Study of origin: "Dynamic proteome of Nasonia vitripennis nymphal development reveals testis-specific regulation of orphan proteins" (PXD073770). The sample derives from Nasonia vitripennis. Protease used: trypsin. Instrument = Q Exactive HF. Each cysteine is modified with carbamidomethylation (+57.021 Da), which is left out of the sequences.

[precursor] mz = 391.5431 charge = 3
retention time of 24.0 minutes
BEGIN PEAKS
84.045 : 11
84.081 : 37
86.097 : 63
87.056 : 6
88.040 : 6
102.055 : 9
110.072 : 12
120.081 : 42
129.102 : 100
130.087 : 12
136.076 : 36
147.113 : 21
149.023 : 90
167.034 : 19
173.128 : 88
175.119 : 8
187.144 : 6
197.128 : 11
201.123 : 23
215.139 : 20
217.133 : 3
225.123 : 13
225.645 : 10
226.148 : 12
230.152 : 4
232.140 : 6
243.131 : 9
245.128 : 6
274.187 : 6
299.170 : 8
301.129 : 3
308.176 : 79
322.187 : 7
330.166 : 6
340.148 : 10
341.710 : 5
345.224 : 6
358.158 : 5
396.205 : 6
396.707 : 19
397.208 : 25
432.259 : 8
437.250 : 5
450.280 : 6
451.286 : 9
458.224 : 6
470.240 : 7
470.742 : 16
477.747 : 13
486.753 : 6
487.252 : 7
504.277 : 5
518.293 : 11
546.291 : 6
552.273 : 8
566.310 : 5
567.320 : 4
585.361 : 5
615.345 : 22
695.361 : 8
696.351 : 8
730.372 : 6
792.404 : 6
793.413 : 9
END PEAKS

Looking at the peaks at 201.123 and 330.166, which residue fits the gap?
The gap equals 129.043 and corresponds to glutamate (E), which has a residue mass of 129.043.

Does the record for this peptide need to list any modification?
No, none.

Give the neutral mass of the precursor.
It comes to 1171.607 Da, via (m/z − 1.00728) × 3.

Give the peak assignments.
147.113 y1 +K, 518.293 y4 +KNE, 615.345 y5 +P, 308.176 y5++, 730.372 y6 +D, 486.753 y8++ +EL, 201.123 b2 +SL, 330.166 b3 +E, 129.102 y1-H2O, 130.087 y1-NH3, 299.170 y5-H2O++, 477.747 y8-H2O++, 173.128 a2, 340.148 int. ELD-H2O, 358.158 int. ELD, 84.045 imm(E-H2O), 84.081 imm(K-NH3), 86.097 imm(L/I), 87.056 imm(N), 88.040 imm(D), 102.055 imm(E), 487.252 y8++ isotope

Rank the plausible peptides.
1. SLELDPKNEK, probability 0.99